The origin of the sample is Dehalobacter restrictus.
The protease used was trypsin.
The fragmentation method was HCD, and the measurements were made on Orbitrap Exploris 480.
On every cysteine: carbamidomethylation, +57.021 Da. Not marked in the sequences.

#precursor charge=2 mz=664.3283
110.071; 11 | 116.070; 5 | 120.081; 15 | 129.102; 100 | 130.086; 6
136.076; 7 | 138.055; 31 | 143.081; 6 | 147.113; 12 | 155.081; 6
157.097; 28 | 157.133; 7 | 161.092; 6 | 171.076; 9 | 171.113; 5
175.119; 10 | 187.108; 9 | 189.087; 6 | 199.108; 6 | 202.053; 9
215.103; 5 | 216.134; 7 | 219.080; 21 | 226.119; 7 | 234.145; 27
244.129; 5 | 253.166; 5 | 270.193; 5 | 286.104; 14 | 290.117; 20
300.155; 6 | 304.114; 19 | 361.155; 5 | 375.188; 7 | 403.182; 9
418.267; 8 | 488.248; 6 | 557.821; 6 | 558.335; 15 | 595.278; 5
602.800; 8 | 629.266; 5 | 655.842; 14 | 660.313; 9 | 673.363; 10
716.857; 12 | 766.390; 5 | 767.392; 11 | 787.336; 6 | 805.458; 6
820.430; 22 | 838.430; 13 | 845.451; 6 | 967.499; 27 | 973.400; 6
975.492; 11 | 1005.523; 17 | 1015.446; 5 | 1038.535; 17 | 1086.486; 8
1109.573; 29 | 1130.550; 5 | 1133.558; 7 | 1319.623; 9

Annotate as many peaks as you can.
y1	175.119
y5	558.335
y6	673.363
y7	820.430
y8	967.499
y9	1038.535
y10	1109.573
b2	219.080
b3	290.117
b4	361.155
b2-CH4SO	155.081
b3-CH4SO	226.119
Imm-F	120.081

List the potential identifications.
AM(+15.99)AAFFDQALAR
Conf.: 0.99

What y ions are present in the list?
y1, y5, y6, y7, y8, y9 and y10.

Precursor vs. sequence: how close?
A theoretical m/z of 664.3268 puts the error at +2.3 ppm.

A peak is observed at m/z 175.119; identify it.
The identity of the m/z 175.119 peak is y1: the last residue (R), charge 1+.